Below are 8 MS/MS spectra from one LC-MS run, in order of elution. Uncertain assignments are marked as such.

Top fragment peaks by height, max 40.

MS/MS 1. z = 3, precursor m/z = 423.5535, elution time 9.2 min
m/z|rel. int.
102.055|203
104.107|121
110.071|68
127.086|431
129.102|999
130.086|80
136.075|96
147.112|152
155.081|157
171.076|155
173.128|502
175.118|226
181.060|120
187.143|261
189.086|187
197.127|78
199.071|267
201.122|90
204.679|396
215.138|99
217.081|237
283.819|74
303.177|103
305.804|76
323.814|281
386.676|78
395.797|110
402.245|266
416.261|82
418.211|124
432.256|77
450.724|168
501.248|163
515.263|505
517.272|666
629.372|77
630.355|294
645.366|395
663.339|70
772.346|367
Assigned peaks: y1 +K (147.112); y3 +PC[Propionamide] (418.211); y4 +P (515.263); y6 +PC[Carbamidomethyl] (772.346); y6²⁺ (386.676); y7²⁺ +K (450.724); b2 +GP (155.081); y1-H2O (129.102); y1-NH3 (130.086); a2 (127.086)
Interpretation: GPTIKPC[Carbamidomethyl]PPC[Propionamide]K
Match confidence: favoured, 75%
Other possibilities: another sequence or form - outside chance, 25%

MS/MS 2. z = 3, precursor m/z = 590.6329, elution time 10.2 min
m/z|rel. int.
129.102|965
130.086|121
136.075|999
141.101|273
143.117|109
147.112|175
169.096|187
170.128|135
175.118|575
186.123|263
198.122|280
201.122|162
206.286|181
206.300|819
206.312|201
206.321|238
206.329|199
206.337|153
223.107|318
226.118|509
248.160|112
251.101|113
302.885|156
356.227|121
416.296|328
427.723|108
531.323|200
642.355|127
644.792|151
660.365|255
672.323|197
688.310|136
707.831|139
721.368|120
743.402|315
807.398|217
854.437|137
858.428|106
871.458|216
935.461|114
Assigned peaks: y1 +R (175.118); y3 +LK (416.296); y4 +D (531.323); y5 +E (660.365); y6 +M[Oxidation] (807.398); y7 +Q (935.461); y11²⁺ (707.831); b3 +GK[Carbamidomethyl]L (356.227); y5-H2O (642.355); y6-CH4SO (743.402); y7-CH4SO (871.458); b2-NH3 (226.118); immonium Y (136.075)
Interpretation: GK[Carbamidomethyl]LSYTQQM[Oxidation]EDLKR
Match confidence: uncertain, 40%
Other possibilities: [Carbamidomethyl]-GKLSYTQQM[Oxidation]EDLKR - outside chance, 25%; another sequence or form - outside chance, 35%
The peaks do not settle the modification site.

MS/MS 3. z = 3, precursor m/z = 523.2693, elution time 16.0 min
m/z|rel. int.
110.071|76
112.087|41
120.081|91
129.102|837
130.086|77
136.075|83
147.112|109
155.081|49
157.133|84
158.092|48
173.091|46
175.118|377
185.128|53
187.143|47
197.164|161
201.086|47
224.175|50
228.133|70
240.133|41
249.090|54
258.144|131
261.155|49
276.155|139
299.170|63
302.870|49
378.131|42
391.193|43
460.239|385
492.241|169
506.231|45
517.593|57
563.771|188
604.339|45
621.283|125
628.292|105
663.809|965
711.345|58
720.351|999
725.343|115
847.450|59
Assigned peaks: y1 +R (175.118); y3 +SE (391.193); y4 +T (492.241); y5 +E (621.283); y7 +LI (847.450); y9²⁺ +QE[Cation:Na] (563.771); y10²⁺ +E (628.292); y11²⁺ +A (663.809); y12²⁺ +L (720.351); y1-NH3 (158.092); y12-H2O²⁺ (711.345); b2-H2O (224.175); prec-NH3³⁺ (517.593); internal LA-CO (157.133); internal AE-CO (173.091); internal LA (185.128); internal AE (201.086); immonium R-NH3 (112.087)
Interpretation: KLAEQELIETSER and a sodium ion in place of a proton (+21.982 Da), position not fixed by the fragments
Match confidence: probable, 90%

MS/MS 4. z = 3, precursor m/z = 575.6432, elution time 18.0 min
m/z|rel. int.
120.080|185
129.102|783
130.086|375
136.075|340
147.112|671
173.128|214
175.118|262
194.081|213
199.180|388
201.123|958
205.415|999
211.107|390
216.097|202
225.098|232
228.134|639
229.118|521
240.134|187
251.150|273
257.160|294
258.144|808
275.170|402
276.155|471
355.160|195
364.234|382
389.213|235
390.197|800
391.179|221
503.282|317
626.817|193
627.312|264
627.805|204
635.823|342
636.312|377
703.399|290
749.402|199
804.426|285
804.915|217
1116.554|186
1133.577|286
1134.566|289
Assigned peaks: y1 +K (147.112); y2 +Q (275.170); y3 +N[Deamidated] (390.197); y4 +I (503.282); y6 +SL (703.399); y10 (1134.566); y11²⁺ +H (636.312); y13²⁺ +LL (749.402); b2 +VQ (228.134); y1-H2O (129.102); y1-NH3 (130.086); y2-H2O (257.160); y2-NH3 (258.144); y10-H2O (1116.554); y11-H2O²⁺ (627.312); y11-NH3²⁺ (627.805); y14-H2O²⁺ (804.426); y14-NH3²⁺ (804.915); b2-NH3 (211.107); internal SL-CO (173.128); internal SL (201.123); internal NT (216.097); internal HS (225.098); internal IN[Deamidated] (229.118); internal LH (251.150); internal LLH (364.234)
Interpretation: VQLLHSQ[Deamidated]NTSLIN[Deamidated]QK
Match confidence: uncertain, 60%
Other possibilities: VQLLHSQN[Deamidated]TSLIN[Deamidated]QK - outside chance, 35%
The peaks do not settle the modification site.

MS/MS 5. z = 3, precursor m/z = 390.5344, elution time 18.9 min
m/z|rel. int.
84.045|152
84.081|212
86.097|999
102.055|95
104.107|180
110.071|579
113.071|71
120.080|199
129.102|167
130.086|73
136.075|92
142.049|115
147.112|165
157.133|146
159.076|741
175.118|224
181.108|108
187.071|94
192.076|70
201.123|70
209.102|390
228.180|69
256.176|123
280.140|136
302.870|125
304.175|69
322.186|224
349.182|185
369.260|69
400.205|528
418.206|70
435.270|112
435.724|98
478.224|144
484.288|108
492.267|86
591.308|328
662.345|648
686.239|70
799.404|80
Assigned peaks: y1 +R (175.118); y3 +SS (349.182); y4 +Q[Deamidated] (478.224); y5 +L (591.308); y6 +A (662.345); y7 +H (799.404); y7²⁺ (400.205); y8²⁺ +A (435.724); y9²⁺ +L (492.267); b2 +N[Deamidated]A (187.071); a2 (159.076); internal AH-CO (181.108); internal AH (209.102); internal AHA (280.140); internal LAH (322.186); immonium L/I (86.097); immonium H (110.071)
Interpretation: N[Deamidated]ALAHALQ[Deamidated]SSR
Match confidence: secure, 98%
Formula: C48H80N16O18 | Calculated mass: 1168.5837 Da | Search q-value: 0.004

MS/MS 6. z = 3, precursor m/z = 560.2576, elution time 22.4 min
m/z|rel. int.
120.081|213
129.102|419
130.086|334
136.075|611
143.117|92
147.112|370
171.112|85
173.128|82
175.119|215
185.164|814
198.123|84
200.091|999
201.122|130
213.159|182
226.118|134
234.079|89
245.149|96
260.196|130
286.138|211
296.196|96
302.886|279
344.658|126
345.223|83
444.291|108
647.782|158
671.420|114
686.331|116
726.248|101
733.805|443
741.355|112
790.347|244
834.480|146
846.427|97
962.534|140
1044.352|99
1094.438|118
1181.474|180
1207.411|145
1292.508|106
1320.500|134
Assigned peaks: y1 +K (147.112); y2 +L (260.196); y6 (741.355); y9 +SE[Cation:Na]D (1094.438); y10 +S (1181.474); y11²⁺ +L (647.782); y13²⁺ +GD (733.805); y14²⁺ +L (790.347); b2 +VL (213.159); y1-H2O (129.102); y1-NH3 (130.086); a2 (185.164); internal LG-CO (143.117); internal LG (171.112); internal LS-CO (173.128); internal LS (201.122); internal LGD (286.138); immonium Y (136.075)
Interpretation: VLGDLSSEDGC[Carbamidomethyl]TYLK with a sodium ion in place of a proton (+21.982 Da); the site is not settled
Match confidence: probable, 90%
Protein: Methylcrotonoyl-CoA carboxylase subunit alpha, mitochondrial (Mccc1, Q99MR8) | Protein positions: 581-595

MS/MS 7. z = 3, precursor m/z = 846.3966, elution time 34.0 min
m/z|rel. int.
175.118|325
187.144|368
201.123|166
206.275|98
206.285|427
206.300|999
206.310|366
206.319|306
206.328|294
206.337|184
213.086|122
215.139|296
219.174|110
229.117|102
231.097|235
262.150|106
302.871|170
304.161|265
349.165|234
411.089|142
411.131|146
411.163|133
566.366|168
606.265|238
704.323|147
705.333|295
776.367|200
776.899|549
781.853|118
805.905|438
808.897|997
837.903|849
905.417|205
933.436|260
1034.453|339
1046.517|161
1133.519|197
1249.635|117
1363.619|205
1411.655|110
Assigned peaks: y1 +R (175.118); y2 +C[Propionamide] (349.165); y4 +QE (606.265); y5 +V (705.333); y6 +A (776.367); y7 +E (905.417); y8 +E (1034.453); y9 +V (1133.519); y11 +TE (1363.619); b6 (704.323); b8 +TQ (933.436); b9 +L (1046.517); y3-NH3²⁺ (231.097)
Interpretation: KMESDLTQLQTEVEEAVQEC[Propionamide]R
Match confidence: probable, 90%
Formula: C103H173N29O41S2 | Calculated mass: 2536.1785 Da | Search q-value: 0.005 | Protein: Myosin-6 (Myh6, Q02566) | Protein positions: 1731-1751

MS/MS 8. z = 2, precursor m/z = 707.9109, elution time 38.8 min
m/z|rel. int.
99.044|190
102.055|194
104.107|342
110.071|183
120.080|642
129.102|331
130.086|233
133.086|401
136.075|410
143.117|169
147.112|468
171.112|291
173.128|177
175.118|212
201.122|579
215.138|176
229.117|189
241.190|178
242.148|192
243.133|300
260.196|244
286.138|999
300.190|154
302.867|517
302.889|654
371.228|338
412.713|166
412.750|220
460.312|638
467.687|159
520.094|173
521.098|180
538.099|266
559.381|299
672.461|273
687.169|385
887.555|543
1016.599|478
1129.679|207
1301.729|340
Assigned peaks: y1 +K (147.112); y2 +L (260.196); y4 +SL (460.312); y5 +V (559.381); y6 +I (672.461); y8 +SQ (887.555); y9 +Q[Deamidated] (1016.599); y10 +L (1129.679); y12 +GD (1301.729); b2 +IG (171.112); b3 +D (286.138); y1-H2O (129.102); y1-NH3 (130.086); a2 (143.117); internal IVS (300.190)
Interpretation: IGDLQ[Deamidated]SQIVSLLK
Match confidence: secure, 99%
Formula: C63H111N15O21 | Calculated mass: 1413.8079 Da | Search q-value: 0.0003 | Protein: Collagen alpha-3(VI) chain (Col6a3, E9PWQ3) | Protein positions: 1001-1013

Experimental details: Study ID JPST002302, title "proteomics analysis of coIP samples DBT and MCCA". The sample was sourced from Mus musculus. Co-immunoprecipitation proteomics from mouse hearts to examine interaction partners of BCKDH complex component DBT and of MCCA in wild type versus mitolnc-deficient mice. Specific antibody pull-downs are compared with IgG control pull-downs, with three biological replicates per group, each analysed as several runs. Experimental condition: treatment: anti-MCCA antibody pull-down. Digestion enzyme: trypsin. Fragment spectra were generated by HCD and measured on Q Exactive.